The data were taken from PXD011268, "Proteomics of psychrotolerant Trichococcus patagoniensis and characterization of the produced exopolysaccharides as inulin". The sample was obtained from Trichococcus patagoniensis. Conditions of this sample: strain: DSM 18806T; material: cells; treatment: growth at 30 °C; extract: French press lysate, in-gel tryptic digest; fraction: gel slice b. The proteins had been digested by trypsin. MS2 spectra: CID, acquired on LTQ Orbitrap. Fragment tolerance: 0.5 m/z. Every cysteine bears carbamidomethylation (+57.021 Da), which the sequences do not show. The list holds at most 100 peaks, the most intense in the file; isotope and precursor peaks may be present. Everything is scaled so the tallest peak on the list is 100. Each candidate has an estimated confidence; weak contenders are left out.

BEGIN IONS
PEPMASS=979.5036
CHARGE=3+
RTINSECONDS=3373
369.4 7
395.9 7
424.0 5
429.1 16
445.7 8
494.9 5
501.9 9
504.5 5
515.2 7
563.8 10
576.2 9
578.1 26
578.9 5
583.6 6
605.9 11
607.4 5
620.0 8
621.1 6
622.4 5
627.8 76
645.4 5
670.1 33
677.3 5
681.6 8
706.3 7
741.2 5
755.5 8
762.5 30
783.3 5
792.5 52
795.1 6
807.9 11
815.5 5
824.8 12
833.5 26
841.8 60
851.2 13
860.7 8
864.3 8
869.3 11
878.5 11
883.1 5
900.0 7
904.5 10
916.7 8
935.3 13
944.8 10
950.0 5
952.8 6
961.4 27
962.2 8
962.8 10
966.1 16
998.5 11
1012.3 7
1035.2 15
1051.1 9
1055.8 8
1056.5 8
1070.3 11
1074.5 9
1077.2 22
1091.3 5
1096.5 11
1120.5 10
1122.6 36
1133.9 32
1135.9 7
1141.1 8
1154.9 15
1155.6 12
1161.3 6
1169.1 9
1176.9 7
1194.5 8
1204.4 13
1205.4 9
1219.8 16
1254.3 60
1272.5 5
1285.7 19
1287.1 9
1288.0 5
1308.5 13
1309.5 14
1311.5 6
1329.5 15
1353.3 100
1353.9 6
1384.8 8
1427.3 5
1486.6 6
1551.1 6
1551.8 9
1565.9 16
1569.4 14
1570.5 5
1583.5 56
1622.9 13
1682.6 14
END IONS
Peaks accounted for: b5-NH3 at 424.0, b12^2 at 578.1, b13^2 at 627.8, y6 at 670.1, b14^2 at 677.3, y15^2 at 792.5, b9 at 795.1, y16^2 at 841.8, b19^2 at 935.3, b22^2 at 1077.2, b23^2 at 1133.9, b13 at 1254.3, b14 at 1353.3, y14 at 1486.6, y15 at 1583.5, y16 at 1682.6
Plausible peptides: {"QGAIAAGEPM[Oxidation]NVVVPTGNFGNILAAYFAK": "90%"}
Modifications: oxidation on M10
Mass error: -0.4 ppm
Explained intensity: 41%
Bond coverage: 8 of 28
Source protein: Threonine synthase (C8U37_11926, A0A2T5IDU3)
Observed mass: 2935.489 Da